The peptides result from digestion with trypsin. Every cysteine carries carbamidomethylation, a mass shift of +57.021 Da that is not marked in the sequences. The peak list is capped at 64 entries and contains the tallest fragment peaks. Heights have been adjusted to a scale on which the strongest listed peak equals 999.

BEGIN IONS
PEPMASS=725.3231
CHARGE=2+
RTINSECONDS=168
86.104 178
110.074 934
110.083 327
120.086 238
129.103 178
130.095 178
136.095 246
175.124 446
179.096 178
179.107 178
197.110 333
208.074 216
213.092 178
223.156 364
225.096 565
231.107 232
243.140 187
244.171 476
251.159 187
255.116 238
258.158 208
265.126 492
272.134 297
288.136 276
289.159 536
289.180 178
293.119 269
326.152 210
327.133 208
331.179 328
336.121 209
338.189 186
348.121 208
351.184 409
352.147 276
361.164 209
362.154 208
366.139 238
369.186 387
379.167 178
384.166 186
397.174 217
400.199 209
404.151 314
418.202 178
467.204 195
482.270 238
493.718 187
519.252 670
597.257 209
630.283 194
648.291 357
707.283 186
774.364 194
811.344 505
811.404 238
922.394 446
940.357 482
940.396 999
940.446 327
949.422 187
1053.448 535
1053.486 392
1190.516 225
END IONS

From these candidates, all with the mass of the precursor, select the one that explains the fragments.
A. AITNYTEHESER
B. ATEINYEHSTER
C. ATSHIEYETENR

Selected: C, ATSHIEYETENR.

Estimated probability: 99%
Interpreted peaks: y1 175.124, y2-NH3 272.134, y2 289.159, a4 369.186, b4-H2O 379.167, b4 397.174, y3-H2O 400.199, y3 418.202, y4 519.252, y5-H2O 630.283, y5 648.291, y6 811.344, y7-H2O 922.394, y7 940.396, y8 1053.486, y9 1190.516